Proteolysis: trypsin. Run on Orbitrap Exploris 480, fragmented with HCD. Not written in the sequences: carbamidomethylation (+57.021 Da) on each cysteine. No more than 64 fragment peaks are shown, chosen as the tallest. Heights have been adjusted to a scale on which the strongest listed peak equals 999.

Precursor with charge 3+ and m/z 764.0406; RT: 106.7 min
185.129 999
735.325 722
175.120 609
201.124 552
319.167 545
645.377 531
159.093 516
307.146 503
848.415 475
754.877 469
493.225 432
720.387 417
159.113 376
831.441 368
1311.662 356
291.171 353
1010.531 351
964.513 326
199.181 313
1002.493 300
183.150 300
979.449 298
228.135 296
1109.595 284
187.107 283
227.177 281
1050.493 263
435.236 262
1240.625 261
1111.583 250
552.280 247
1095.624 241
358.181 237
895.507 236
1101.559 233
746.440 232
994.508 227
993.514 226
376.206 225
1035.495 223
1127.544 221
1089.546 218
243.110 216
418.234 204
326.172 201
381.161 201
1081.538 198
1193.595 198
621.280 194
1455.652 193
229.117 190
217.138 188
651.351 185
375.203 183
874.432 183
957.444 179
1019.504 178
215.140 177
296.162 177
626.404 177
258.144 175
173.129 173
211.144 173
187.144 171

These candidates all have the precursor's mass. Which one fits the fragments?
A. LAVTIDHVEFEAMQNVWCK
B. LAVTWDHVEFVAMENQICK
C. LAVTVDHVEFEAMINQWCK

Option C, LAVTVDHVEFEAMINQWCK. Matched b and y ion counts: 3 for A, 2 for B and 14 for C.

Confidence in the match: very high, 99%
Marked peaks: 185.129 b2 | 735.325 y5 | 159.093 Imm-W | 307.146 y2 | 848.415 y6 | 493.225 y3 | 1311.662 b12 | 964.513 b9 | 979.449 y7 | 1050.493 y8 | 1240.625 b11 | 1111.583 b10 | 418.234 b8(2+) | 621.280 y4 | 1455.652 y11